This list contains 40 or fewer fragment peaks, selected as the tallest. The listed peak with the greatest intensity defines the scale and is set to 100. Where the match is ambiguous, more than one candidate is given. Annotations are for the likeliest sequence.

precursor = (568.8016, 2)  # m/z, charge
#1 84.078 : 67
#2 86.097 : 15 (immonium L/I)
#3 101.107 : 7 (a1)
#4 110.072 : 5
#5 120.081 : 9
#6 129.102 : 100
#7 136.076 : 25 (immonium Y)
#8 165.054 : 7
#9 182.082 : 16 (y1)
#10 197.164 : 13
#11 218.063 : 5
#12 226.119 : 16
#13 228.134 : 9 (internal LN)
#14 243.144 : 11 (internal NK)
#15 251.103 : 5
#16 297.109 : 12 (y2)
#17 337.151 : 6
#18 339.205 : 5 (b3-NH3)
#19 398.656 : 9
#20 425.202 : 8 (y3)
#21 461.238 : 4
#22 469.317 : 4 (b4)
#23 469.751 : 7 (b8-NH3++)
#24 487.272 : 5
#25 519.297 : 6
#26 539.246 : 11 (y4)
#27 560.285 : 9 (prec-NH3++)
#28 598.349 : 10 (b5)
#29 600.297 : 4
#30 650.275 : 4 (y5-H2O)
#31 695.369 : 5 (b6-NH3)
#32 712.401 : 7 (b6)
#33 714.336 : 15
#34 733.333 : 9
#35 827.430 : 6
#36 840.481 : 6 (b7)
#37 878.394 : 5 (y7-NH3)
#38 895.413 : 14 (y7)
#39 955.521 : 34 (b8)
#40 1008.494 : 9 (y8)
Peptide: KLNLENKDY
Confidence: confident
Modified residues: none
Error: +1.2 ppm
Explained intensity: 45%
Backbone bonds with an ion: 7 of 8
Source protein: Bifunctional glutamate/proline--tRNA ligase (EPRS1, P07814)
Location: 593-601
Protein's organism: Homo sapiens
Precursor neutral mass: 1135.589 Da
Residues whose order the peaks leave open: N3-L4

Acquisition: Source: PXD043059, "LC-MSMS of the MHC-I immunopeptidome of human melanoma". Organism(s): Homo sapiens. The sample: extract: MHC class I immunoprecipitated peptides. Protease digestion: not performed. Spectra from orbitrap.